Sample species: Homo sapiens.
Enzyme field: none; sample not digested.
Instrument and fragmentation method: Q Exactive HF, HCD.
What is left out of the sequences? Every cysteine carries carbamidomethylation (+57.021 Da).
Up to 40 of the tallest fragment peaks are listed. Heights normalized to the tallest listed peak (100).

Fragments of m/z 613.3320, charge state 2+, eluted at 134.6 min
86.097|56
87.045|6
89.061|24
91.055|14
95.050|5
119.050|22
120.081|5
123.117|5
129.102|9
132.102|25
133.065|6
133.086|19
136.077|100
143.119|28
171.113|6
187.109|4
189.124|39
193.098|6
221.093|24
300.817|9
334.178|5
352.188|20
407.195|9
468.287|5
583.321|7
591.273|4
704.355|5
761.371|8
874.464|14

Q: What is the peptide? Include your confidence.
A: KYDPSIGIYGL - confident, 99%

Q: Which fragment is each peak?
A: 86.097 = imm L/I | 132.102 = y1 | 136.077 = imm Y | 171.113 = y2-H2O | 189.124 = y2 | 193.098 = internal-YG-CO | 221.093 = internal-YG | 334.178 = y3-H2O | 352.188 = y3 | 407.195 = b3 | 591.273 = b5 | 704.355 = b6 | 761.371 = b7 | 874.464 = b8

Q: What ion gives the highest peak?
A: The signal at m/z 136.077 corresponds to imm Y, namely the immonium ion of tyrosine.